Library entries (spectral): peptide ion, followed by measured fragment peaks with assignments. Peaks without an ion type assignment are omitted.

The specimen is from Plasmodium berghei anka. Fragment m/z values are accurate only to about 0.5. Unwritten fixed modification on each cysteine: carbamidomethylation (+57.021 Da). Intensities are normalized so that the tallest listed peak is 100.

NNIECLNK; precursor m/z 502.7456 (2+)
147.06 = 46 [y1]
201.10 = 21 [a2]
212.11 = 44 [b2-17]
229.10 = 75 [b2]
243.15 = 22 [y2-18]
261.10 = 39 [y2]
325.12 = 16 [b3-17]
374.28 = 23 [y3]
517.22 = 17 [y4-17]
534.23 = 75 [y4]
535.19 = 18 [y4 13C]
663.28 = 100 [y5]
664.31 = 31 [y5 13C]
776.41 = 65 [y6]
777.37 = 21 [y6 13C]
Estimated confidence: 0.99

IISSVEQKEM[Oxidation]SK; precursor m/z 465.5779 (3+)
129.16 = 37 [y1-18]
147.07 = 20 [y1]
199.19 = 100 [a2]
227.11 = 18 [b2]
234.13 = 10 [y2]
256.11 = 23 [y6^3 or y4^2]
381.18 = 12 [y3]
439.34 = 19 [y7-18^2]
448.39 = 13 [y7^2]
492.19 = 8 [y4-18]
497.67 = 28 [y8^2]
510.25 = 17 [y4]
541.41 = 24 [y9^2]
584.65 = 51 [y10^2]
638.29 = 19 [y5]
641.47 = 24 [y11^2]
749.35 = 11 [y6-17]
766.38 = 19 [y6]
767.30 = 7 [y6 13C]
877.41 = 10 [y7-18]
895.36 = 31 [y7]
896.33 = 13 [y7 13C]
994.45 = 9 [y8]
Estimated confidence: 0.99

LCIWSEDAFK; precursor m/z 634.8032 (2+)
120.07 = 9 [immonium F]
129.13 = 10 [y1-18]
147.10 = 11 [y1]
159.07 = 11 [immonium W]
246.09 = 52 [a2]
257.07 = 21 [b2-17]
274.09 = 100 [b2]
294.21 = 17 [y2]
296.16 = 16 [y5-18^2]
365.18 = 16 [y3]
387.09 = 16 [b3]
480.18 = 15 [y4]
573.22 = 5 [b4]
591.25 = 5 [y5-18]
609.23 = 13 [y5]
696.27 = 52 [y6]
697.26 = 14 [y6 13C]
864.32 = 5 [y7-18]
882.32 = 96 [y7]
883.33 = 37 [y7 13C]
995.44 = 66 [y8]
996.40 = 34 [y8 13C]
1155.39 = 5 [y9]
Estimated confidence: 0.99